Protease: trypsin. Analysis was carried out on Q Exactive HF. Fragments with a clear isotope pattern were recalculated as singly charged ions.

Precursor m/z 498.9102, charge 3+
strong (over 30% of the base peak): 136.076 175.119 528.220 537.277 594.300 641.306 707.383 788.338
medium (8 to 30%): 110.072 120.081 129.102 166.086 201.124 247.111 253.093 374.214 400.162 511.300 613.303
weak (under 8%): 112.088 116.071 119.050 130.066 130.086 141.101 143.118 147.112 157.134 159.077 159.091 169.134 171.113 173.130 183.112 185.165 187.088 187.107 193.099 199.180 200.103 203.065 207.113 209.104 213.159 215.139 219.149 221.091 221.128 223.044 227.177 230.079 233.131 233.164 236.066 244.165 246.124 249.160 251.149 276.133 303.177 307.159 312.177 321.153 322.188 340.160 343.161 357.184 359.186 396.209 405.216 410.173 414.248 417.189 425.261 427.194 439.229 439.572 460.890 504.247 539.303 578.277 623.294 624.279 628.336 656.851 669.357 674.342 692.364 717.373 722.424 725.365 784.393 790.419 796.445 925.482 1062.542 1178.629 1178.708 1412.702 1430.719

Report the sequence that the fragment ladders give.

Precursor: m/z 498.9102; charge: 3+; neutral mass: 1493.709 Da.

y ions read from the C-terminal end; the starting point is water plus a proton (19.018):
y1 175.119: +156.101 = R
y2 303.177: +128.058 = Q
y3 374.214: +71.037 = A
y4 537.277: +163.063 = Y
y5 594.300: +57.023 = G
y6 707.383: +113.083 = L/I
The last y ion falls 787.33 short of MH+, which corresponds to a gap (residues unknown)

b ions in order from the N-terminus, measured from a proton (1.007):
b2 253.093: +252.086 = possibly D + H
b3 400.162: +147.069 = F
b4 528.220: +128.058 = Q
b5 641.306: +113.086 = L/I
b6 788.338: +147.032 = M(+15.99)

Reading, N- to C-terminus: (252.086 Da)FQLM(+15.99)LGYAQR (unresolved stretches are given as masses). Read L as L or I.

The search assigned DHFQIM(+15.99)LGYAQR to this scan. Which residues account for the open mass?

252.086 Da is DH, whose residues add up to 252.086.
Peptide mass: 1493.709 Da (calculated).

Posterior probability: 99%
Fragment annotation:
175.119	y1
303.177	y2
374.214	y3
537.277	y4
594.300	y5
707.383	y6
253.093	b2
400.162	b3
528.220	b4
641.306	b5
321.153	b5++
788.338	b6
357.184	y3-NH3
790.419	y7-CH4SO
1178.629	y10-CH4SO
613.303	y10-NH3++
623.294	b5-H2O
624.279	b5-NH3
143.118	int LG-CO
171.113	int LG
193.099	int GY-CO
200.103	int AQ
221.091	int GY
276.133	int FQ
405.216	int LGYA
110.072	imm H
112.088	imm R-NH3
120.081	imm F
136.076	imm Y